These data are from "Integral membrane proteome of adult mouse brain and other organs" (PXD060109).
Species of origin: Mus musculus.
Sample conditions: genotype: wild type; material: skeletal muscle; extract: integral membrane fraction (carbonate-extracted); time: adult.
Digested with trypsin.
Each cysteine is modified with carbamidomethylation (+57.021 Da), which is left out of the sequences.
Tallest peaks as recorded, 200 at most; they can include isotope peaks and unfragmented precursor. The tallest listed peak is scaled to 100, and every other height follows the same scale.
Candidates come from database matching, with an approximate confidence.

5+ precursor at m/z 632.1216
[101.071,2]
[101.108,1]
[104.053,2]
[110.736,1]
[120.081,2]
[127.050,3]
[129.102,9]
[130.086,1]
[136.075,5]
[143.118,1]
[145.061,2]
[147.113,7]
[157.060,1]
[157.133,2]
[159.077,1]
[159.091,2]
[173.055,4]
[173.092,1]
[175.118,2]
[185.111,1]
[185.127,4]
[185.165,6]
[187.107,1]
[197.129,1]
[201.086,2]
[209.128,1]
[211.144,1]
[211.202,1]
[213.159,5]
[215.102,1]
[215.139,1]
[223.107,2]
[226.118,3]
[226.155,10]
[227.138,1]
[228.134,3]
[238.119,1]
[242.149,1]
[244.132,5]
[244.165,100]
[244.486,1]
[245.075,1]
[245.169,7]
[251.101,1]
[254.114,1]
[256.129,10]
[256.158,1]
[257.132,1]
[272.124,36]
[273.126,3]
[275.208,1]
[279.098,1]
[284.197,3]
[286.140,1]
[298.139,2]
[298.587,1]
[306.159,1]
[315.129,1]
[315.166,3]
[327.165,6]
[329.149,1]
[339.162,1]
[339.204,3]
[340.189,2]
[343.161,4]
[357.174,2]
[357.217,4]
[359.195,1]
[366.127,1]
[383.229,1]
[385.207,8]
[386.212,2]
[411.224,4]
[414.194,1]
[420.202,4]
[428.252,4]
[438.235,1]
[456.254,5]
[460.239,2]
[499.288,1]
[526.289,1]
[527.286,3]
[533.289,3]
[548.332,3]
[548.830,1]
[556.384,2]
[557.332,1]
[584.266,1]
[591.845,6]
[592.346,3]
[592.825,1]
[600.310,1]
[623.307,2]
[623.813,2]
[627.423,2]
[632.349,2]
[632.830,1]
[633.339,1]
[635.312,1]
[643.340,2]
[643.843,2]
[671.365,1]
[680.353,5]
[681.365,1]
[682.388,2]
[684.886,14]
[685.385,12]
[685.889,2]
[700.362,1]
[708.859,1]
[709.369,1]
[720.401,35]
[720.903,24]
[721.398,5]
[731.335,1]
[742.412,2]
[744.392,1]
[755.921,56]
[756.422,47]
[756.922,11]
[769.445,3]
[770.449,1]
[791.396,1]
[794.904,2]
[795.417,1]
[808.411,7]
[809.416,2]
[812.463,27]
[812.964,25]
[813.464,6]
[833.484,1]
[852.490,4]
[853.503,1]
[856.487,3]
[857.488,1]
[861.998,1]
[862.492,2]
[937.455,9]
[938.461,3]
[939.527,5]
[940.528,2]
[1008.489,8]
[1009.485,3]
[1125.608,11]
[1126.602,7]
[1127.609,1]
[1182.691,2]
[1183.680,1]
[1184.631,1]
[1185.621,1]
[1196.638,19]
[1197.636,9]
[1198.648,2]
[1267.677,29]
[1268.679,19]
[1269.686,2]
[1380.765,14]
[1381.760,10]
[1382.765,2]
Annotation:
720.40 b6
1267.68 y13-H2O
1268.68 y13-H2O iso1
129.10 y1-H2O
147.11 y1
721.40 b6 iso1
136.08 imm(Y)
856.49 y8
1269.69 y13-H2O iso2
643.34 y13++
794.90 y16++
101.07 imm(Q)
556.38 y5
643.84 y13++ iso1
627.42 y6
104.05 imm(M)
130.09 y1-NH3
833.48 b7
592.83 y12++
857.49 y8 iso1
275.21 y2
708.86 y14++
744.39 y15++
101.11 imm(K)
700.36 y14-NH3++
1184.63 y12
557.33 b5
Proposed peptides: {"SKIVEYLQSYDEITAMTGDGVNDAPALKK": "90%"}
Intensity explained: 17%
Bonds covered: 13 of 28
Protein match: Sarcoplasmic/endoplasmic reticulum calcium ATPase 1 (Atp2a1, Q8R429)
Precursor neutral mass: 3155.572 Da
Order not shown by the fragments: S1-E5, Q8-I13, G18-V21, N22-D23, P25-L27
Looks chimeric with: GDVLAAWSGIRPLVTDPK, 3+, precursor 632.35. Ions: b2 173.06, y2 244.17, b3 272.12, y3 359.20, b4 385.21, y4 460.24, b6 527.29, y7 769.45, b11 1126.60, y11 1182.69